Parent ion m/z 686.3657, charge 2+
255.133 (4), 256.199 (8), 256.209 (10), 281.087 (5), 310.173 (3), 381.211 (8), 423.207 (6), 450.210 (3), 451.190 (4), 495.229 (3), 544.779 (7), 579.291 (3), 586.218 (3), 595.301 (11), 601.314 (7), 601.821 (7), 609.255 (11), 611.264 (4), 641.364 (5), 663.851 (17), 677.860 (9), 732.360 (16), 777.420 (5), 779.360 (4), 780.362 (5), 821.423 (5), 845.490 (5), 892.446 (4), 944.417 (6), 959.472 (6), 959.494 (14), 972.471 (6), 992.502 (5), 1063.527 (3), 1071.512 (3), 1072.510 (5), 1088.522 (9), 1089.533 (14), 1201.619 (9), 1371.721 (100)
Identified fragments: 1371.721: prec; 732.360: y6; 959.494: y8; 595.301: y5; 677.860: prec-NH3^2; 1088.522: y9; 1201.619: y10; 256.199: a2; 381.211: y3; 544.779: y9^2; 601.314: y10^2; 777.420: b6; 892.446: b7; 310.173: y2; 1071.512: y9-NH3
Best candidate: (+57.02)-IIENLHDVAYK [0.90]
Formula: C62H98N16O19
Calculated mass: 1370.7194 Da
Precursor mass error: -1.9 ppm
Matched intensity: 59%
Cleavages seen: 8 of 10
Protein: Cytochrome b-c1 complex subunit 2, mitochondrial (Uqcrc2, Q9DB77)

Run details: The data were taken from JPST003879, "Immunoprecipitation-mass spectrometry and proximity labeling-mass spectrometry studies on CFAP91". Taxonomy: Mus musculus. The sample: method: nanoLC-MS/MS, timsTOF Pro. Proteolysis was carried out with trypsin.